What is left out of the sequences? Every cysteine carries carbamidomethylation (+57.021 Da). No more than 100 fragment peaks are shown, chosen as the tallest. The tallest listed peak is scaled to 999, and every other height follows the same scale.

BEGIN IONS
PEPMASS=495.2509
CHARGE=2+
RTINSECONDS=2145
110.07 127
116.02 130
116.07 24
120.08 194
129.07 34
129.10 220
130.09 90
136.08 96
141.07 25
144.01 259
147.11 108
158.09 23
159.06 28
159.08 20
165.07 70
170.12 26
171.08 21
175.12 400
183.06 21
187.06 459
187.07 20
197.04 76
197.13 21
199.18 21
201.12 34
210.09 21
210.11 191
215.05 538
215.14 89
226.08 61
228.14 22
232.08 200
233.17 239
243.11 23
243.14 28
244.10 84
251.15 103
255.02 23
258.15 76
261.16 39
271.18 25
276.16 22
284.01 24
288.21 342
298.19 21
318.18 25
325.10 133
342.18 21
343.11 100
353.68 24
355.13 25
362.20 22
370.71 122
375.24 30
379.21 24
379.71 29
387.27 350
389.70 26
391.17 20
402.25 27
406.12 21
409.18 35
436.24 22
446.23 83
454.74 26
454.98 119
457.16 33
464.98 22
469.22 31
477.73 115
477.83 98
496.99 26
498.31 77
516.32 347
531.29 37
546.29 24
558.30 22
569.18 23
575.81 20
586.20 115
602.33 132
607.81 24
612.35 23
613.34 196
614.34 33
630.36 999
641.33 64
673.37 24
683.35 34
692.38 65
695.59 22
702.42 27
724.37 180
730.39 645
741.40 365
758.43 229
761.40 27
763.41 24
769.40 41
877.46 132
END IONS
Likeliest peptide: CAQNEVLR
Estimated confidence: 90%
Modifications: only the fixed ones
Molecular formula: C39H68N14O14S
Precursor error: +11.3 ppm
Share of listed intensity explained: 39%
Bond coverage: 6 of 7
Neutral mass: 988.487 Da
Order not shown by the fragments: C1-A2
Peak annotations: y1 (175.12), y2 (288.21), y3 (387.27), y4 (516.32), y5 (630.36), y6 (758.43), y6++ (379.71), b2 (232.08), y1-NH3 (158.09), y2-NH3 (271.18), y4-H2O (498.31), y5-H2O (612.35), y5-NH3 (613.34), y6-NH3 (741.40), y6-H2O++ (370.71), b3-NH3 (343.11), b4-NH3 (457.16), b5-NH3 (586.20)

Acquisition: The material is from Homo sapiens. Fragmentation mode: HCD.